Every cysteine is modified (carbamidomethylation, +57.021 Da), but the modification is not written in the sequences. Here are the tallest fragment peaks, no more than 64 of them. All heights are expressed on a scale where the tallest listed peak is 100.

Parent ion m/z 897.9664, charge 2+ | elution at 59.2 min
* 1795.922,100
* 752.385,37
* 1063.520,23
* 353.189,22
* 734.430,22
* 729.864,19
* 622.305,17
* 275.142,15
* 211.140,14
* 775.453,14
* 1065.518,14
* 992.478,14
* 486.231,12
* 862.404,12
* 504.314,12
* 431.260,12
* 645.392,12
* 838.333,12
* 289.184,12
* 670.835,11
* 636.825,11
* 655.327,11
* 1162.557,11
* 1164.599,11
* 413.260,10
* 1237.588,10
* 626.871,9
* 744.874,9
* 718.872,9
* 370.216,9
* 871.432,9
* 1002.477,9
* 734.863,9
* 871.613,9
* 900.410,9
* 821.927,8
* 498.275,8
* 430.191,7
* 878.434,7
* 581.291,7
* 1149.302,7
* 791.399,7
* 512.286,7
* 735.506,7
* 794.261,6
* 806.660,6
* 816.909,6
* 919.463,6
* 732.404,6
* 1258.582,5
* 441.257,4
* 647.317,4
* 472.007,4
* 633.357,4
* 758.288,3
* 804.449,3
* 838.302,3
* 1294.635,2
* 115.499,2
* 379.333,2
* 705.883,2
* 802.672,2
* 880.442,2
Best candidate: YKPLMVANSASMAAAAAK
Assignment confidence: 90%
Elemental formula: C78H131N21O23S2 | Precursor error: +0.8 ppm | Share of listed intensity explained: 22% | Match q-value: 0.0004 | Protein match: Uncharacterized protein C19F5.03 (SPBC19F5.03, O60162) | Location: 261-278 | Organism: Schizosaccharomyces pombe | Neutral mass: 1793.918 Da
Peak identities: 275.142: b2-NH3, 289.184: y3, 431.260: y5, 512.286: int(PLMVA), 647.317: b12 2+, 732.404: b6, 744.874: b15-H2O 2+, 752.385: y16 2+, 791.399: y9, 878.434: y10, 992.478: y11, 1063.520: y12

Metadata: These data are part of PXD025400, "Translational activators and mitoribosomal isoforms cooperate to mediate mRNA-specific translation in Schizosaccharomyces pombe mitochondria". The specimen is from Schizosaccharomyces pombe 927. The sample: material: mitochondria; extract: anti-cMyc immunoprecipitate. Peptides were generated by digestion with trypsin. Acquisition was done on timsTOF Pro.